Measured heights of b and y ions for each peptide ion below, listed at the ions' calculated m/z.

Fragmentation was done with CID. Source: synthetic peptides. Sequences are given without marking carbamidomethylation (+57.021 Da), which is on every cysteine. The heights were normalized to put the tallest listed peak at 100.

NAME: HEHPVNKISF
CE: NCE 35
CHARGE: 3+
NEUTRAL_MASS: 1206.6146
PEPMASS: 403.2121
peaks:
• '134.058','1' = b_2++
• '166.086','14' = y_1
• '202.587','1' = b_3++
• '251.114','1' = b_4++
• '253.118','2' = y_2
• '267.109','5' = b_2
• '300.648','2' = b_5++
• '354.208','3' = y_6++
• '402.734','1' = y_7++
• '404.168','1' = b_3
• '421.717','1' = b_7++
• '471.264','7' = y_8++
• '478.259','2' = b_8++
• '494.297','1' = y_4
• '501.220','1' = b_4
• '521.775','100' = b_9++
• '535.785','1' = y_9++
• '600.289','1' = b_5
• '608.340','5' = y_5
• '707.409','1' = y_6
• '714.332','1' = b_6
• '804.461','1' = y_7
• '842.427','1' = b_7
• '955.511','1' = b_8
//

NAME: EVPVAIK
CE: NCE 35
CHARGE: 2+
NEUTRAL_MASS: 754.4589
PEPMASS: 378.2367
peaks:
• '147.113','11' = y_1
• '229.118','7' = b_2
• '260.197','12' = y_2
• '264.181','100' = y_5++
• '326.171','1' = b_3
• '331.234','25' = y_3
• '430.302','3' = y_4
• '496.277','1' = b_5
• '527.355','31' = y_5
• '609.361','1' = b_6
• '626.424','1' = y_6
//

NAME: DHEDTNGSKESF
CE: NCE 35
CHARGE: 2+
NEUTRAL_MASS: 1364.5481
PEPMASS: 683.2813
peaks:
• '253.093','66' = b_2
• '253.118','66' = y_2
• '382.136','36' = b_3
• '382.161','36' = y_3
• '385.141','1' = b_7++
• '428.657','1' = b_8++
• '435.204','1' = y_8++
• '492.704','5' = b_9++
• '492.717','5' = y_9++
• '497.163','30' = b_4
• '510.256','15' = y_4
• '557.226','62' = b_10++
• '557.238','62' = y_10++
• '597.288','10' = y_5
• '598.210','15' = b_5
• '600.742','100' = b_11++
• '625.768','78' = y_11++
• '654.309','21' = y_6
• '712.253','18' = b_6
• '768.352','17' = y_7
• '769.275','19' = b_7
• '856.307','26' = b_8
• '869.400','39' = y_8
• '984.402','59' = b_9
• '984.427','59' = y_9
• '1113.444','62' = b_10
• '1113.469','62' = y_10
• '1200.476','2' = b_11
//

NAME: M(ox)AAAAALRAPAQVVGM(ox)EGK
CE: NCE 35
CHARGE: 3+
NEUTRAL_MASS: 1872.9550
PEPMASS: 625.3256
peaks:
• '204.134','1' = y_2
• '219.080','11' = b_2
• '269.121','1' = y_5++
• '290.117','10' = b_3
• '333.177','1' = y_3
• '361.154','8' = b_4
• '368.189','4' = y_7++
• '386.710','2' = b_8++
• '422.229','2' = b_9++
• '432.191','8' = b_5
• '432.218','8' = y_8++
• '467.737','2' = y_9++
• '480.212','2' = y_4
• '503.228','9' = b_6
• '506.274','4' = b_11++
• '516.263','7' = y_10++
• '537.234','13' = y_5
• '570.303','12' = b_12++
• '616.312','62' = b_7
• '619.837','8' = b_13++
• '636.302','9' = y_6
• '669.372','5' = b_14++
• '686.374','34' = y_13++
• '697.882','3' = b_15++
• '721.893','49' = y_14++
• '735.371','14' = y_7
• '757.411','77' = y_15++
• '771.400','7' = b_16++
• '772.413','7' = b_8
• '792.930','100' = y_16++
• '828.448','57' = y_17++
• '835.921','3' = b_17++
• '843.451','8' = b_9
• '863.967','15' = y_18++
• '864.432','15' = b_18++
• '934.466','1' = y_9
• '940.503','1' = b_10
• '1011.540','2' = b_11
• '1031.519','2' = y_10
• '1102.556','2' = y_11
• '1139.599','2' = b_12
• '1238.667','1' = b_13
• '1337.736','1' = b_14
//